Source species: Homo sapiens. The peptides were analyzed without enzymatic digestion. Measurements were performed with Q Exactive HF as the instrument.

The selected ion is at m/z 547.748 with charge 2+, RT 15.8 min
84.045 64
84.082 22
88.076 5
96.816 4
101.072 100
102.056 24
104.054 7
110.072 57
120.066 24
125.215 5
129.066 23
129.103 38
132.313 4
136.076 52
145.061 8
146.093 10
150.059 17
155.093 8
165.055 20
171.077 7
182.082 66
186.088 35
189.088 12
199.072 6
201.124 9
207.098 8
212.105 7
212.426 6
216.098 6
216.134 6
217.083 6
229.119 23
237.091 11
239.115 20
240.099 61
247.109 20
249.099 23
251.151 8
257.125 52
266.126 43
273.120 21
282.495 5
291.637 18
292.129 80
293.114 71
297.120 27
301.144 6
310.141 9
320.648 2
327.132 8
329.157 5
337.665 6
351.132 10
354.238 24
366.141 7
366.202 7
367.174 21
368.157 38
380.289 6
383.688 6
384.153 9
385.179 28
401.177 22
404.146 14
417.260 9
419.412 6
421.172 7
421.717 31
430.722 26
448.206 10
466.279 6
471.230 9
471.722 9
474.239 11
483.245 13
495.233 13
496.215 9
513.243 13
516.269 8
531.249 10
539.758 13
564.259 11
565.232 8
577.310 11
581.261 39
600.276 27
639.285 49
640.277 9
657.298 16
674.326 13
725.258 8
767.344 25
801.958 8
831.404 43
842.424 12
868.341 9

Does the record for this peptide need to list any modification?
None.

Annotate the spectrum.
y1 = 182.08, y2 = 310.14, b2 = 257.13, b4 = 513.24, b5 = 600.28, b6 = 657.30, y2-H2O = 292.13, y2-NH3 = 293.11, y3-NH3 = 421.17, y5-NH3 = 565.23, b2-H2O = 239.12, b2-NH3 = 240.10, b3-H2O = 367.17, b3-NH3 = 368.16, b4-H2O = 495.23, b4-NH3 = 496.22, b6-H2O = 639.29, b6-NH3 = 640.28, b7-H2O = 767.34, a1 = 101.07, int QSG = 273.12, int QQSG = 401.18, Q-NH3 immonium = 84.05, Y immonium = 136.08

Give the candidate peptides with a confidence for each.
1) QQQQSGQQY 99%

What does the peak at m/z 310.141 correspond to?
What appears at m/z 310.141 is y2, namely the last 2 residues (QY), charge 1+.